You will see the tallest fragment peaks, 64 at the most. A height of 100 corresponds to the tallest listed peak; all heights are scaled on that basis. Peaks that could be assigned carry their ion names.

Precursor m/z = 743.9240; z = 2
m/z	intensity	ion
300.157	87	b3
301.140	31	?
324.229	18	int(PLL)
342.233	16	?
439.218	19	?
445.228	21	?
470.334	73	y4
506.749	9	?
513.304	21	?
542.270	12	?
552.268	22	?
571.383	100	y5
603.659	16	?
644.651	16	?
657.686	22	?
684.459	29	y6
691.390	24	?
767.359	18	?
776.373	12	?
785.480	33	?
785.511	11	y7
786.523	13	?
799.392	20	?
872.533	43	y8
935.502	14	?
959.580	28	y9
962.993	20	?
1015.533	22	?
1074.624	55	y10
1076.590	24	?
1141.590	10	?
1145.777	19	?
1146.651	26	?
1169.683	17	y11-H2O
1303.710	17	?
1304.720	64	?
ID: ALDLDSSTLTPLLK
P(correct): 0.99
PTMs: none; Formula: C66H115N15O23; Theoretical neutral mass: 1485.8290 Da; Precursor error: +3.0 ppm; Cleavages seen: 8 of 13; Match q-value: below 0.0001; Order taken from the database: A1-D3, P11-K14

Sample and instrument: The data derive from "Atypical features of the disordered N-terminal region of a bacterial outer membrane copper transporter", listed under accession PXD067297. The sample originates from Caulobacter vibrioides NA1000. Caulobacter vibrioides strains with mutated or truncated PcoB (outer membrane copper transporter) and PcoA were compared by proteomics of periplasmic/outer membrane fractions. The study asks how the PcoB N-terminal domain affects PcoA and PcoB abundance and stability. Recorded for this sample: strain: NA1000; medium: PYE. Peptides were produced with trypsin as the protease. The instrument was timsTOF Pro.